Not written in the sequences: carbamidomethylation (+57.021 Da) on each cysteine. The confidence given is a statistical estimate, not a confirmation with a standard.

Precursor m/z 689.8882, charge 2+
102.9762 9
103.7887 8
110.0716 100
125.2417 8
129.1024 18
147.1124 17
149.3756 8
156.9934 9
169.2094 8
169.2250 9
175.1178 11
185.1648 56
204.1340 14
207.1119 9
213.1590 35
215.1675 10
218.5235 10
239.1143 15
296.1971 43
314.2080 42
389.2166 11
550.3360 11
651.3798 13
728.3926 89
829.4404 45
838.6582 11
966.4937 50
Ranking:
1. LVTVHTPIEANGK: high, 99%
Mods: none; Elemental formula: C61H103N17O19; Precursor error: +0.2 ppm; Intensity explained: 84%; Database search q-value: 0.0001; Protein: Urease subunit alpha (ureA, P14916); Neutral mass: 1377.762 Da; Residues the ladder does not order: L1-V2, P7-E9, A10-N11
Identified fragments:
147.1124 y1 +K
204.1340 y2 +G
389.2166 y4 +AN
728.3926 y7 +PIE
829.4404 y8 +T
966.4937 y9 +H
213.1590 b2 +LV
314.2080 b3 +T
550.3360 b5 +VH
651.3798 b6 +T
129.1024 y1-H2O
296.1971 b3-H2O
185.1648 a2
239.1143 int(HT)
110.0716 H immonium

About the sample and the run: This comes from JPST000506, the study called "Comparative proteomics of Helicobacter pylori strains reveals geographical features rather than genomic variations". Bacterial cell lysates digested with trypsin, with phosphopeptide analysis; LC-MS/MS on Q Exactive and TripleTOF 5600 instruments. Sample conditions: organism: Helicobacter pylori. Proteolytic enzyme: trypsin.